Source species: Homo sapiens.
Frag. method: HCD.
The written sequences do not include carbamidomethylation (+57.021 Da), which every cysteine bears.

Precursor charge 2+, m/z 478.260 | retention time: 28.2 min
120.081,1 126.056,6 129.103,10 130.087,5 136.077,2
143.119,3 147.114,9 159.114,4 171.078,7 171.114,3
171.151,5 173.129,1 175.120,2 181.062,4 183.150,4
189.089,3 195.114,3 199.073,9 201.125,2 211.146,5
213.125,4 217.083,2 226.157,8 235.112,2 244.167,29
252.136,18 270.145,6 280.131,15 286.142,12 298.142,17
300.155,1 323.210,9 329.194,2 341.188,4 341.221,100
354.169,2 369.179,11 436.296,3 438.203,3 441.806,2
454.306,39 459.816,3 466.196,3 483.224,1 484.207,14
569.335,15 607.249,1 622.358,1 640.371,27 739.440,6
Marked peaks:
129.103,y1-H2O
130.087,y1-NH3
143.119,int VA-CO
147.114,y1
171.114,int VA
183.150,int LP-CO
189.089,a2
195.114,int PP
199.073,b2-H2O
211.146,int LP
217.083,b2
226.157,y2-H2O
244.167,y2
286.142,int VAD
298.142,b3-H2O
300.155,int ADL
323.210,y3-H2O
341.221,y3
369.179,b4-H2O
436.296,y4-H2O
454.306,y4
484.207,b5-H2O
569.335,y5
622.358,y6-H2O
640.371,y6
739.440,y7
Putative peptide: Q[Deamidated]SVADLPPK
Reliability: 0.99
Modified residues: deamidation on Q1
Elemental formula: C42H70N10O15
Intensity explained: 77%
Backbone bonds with an ion: 7 of 8
Organism: Homo sapiens
Measured neutral mass: 954.505 Da